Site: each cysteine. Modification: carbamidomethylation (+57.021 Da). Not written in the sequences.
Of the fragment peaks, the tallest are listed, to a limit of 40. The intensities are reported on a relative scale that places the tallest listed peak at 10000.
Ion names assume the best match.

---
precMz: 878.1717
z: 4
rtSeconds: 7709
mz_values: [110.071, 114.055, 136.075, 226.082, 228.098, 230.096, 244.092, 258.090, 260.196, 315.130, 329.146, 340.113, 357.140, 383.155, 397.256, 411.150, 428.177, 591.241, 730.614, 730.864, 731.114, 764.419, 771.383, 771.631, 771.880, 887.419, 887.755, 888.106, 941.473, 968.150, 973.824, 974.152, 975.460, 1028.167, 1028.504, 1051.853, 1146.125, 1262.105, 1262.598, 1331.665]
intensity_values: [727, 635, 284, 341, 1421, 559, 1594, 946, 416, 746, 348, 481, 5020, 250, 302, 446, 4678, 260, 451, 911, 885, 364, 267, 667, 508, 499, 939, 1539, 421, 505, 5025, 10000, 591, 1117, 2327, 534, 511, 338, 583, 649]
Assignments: imm H = 110.071, b1 = 114.055, imm Y = 136.075, NE-H2O internal = 226.082, b2 = 228.098, PC-CO internal = 230.096, NE internal = 244.092, PC internal = 258.090, y2 = 260.196, NEA internal = 315.130, a3 = 329.146, b3-NH3 = 340.113, b3 = 357.140, y3 = 397.256, b4-NH3 = 411.150, b4 = 428.177, b5 = 591.241, y24+++ = 941.473, y25+++ = 973.824, y25+++ isotope = 974.152, y26+++ = 1028.167, y26+++ isotope = 1028.504, y27+++ = 1051.853, y23++ = 1331.665
Candidate: (+42.01)-ANEAYPCPCDIGHRLEYGGLGREVQVEHIK, 90%
PTMs: acetylation on the N-terminus; Monoisotopic mass: 3508.6616 Da; Mass error: -1.1 ppm; Share of listed intensity explained: 80%; Taxon: Homo sapiens; Stretches of unproven order: P8-E27, I29-K30

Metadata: The sample analysed here came from Homo sapiens. Experimental condition: method: Q Exactive, LC-MS/MS. The proteins underwent trypsin digestion. Fragmentation was carried out by HCD.